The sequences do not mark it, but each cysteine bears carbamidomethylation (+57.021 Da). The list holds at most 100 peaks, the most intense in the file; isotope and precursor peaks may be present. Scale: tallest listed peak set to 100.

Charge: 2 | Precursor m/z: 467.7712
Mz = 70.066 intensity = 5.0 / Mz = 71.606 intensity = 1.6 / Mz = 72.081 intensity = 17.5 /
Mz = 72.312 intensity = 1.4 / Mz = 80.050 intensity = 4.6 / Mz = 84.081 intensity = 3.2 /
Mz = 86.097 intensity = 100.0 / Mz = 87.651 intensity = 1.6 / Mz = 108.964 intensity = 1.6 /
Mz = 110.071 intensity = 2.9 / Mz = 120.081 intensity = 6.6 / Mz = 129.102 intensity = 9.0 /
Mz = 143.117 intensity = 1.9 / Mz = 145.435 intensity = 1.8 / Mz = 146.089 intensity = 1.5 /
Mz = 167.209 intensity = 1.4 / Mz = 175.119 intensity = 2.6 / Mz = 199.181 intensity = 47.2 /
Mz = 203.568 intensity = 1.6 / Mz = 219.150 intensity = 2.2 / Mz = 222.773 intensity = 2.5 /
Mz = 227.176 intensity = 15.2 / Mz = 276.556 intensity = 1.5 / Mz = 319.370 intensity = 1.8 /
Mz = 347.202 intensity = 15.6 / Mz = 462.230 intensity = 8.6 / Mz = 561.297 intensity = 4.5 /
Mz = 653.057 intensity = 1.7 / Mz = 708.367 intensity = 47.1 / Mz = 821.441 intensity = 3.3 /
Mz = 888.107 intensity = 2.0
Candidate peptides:
* IIFVDATR, secure
Chemical formula: C43H71N11O12
Intensity explained: 83%
Backbone bonds with an ion: 5 of 7
From protein: Uncharacterized protein (NVIE_009300, A0A060HIK8)
Position in protein: 254-261
Neutral mass: 933.528 Da
Order not fixed by the main ion series: A6-T7
Marked peaks:
  72.081 Imm-V
  86.097 Imm-L/I
  120.081 Imm-F
  175.119 y1
  199.181 a2
  227.176 b2
  347.202 y3
  462.230 y4
  561.297 y5
  708.367 y6

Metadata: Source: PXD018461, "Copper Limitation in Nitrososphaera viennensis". Sample from Nitrososphaera viennensis EN76. Experimental condition: strain: EN76; material: cells; treatment: copper limitation (TETA chelator); time: 13 days; extract: TRIzol protein extract. The proteins were cleaved with trypsin. Acquisition was done on Q Exactive Plus. Where isotope peaks gave a fragment's charge, it was converted to its singly charged m/z.